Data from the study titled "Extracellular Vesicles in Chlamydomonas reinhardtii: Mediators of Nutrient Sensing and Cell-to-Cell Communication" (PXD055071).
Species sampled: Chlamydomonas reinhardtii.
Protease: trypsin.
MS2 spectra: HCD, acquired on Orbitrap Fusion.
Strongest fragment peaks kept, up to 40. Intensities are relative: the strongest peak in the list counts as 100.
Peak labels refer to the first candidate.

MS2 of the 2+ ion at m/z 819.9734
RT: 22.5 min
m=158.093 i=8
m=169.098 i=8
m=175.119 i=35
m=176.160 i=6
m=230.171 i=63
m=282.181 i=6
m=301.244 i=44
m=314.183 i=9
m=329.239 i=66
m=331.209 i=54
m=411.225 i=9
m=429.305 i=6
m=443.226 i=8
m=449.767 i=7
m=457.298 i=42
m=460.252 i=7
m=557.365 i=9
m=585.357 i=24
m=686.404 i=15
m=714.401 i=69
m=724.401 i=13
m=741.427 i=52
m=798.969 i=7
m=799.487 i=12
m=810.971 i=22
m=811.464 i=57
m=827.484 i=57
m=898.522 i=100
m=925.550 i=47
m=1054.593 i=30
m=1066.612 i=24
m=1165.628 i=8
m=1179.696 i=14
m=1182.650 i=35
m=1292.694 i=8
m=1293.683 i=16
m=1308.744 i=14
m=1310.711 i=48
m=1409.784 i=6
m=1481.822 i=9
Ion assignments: 158.093: y1-NH3, 169.098: int. AP, 175.119: y1, 230.171: cleaved tag, 282.181: int. IAP, 301.244: a1, 314.183: y3-NH3, 329.239: b1, 331.209: y3, 411.225: int. EIAP, 429.305: a2, 443.226: y4-NH3, 457.298: b2, 460.252: y4, 557.365: a3, 585.357: b3, 686.404: a4, 714.401: b4, 724.401: y7-NH3, 741.427: y7, 799.487: a5, 810.971: prec-H2O++, 811.464: prec-NH3++, 827.484: b5, 898.522: b6, 925.550: y9, 1054.593: y10, 1066.612: b8, 1165.628: y11-NH3, 1179.696: b9, 1182.650: y11, 1292.694: y12-H2O, 1293.683: y12-NH3, 1308.744: b10, 1310.711: y12
Assignment: [TMT6plex]-VQQEIAPAIEGVR
Confidence in the match: 99%
Other possibilities: none close
Modifications: a TMT 6/10/11-plex tag on the N-terminus
Monoisotopic mass: 1637.9304 Da
Mass error: +1.2 ppm
Cleavages seen: 10 of 12
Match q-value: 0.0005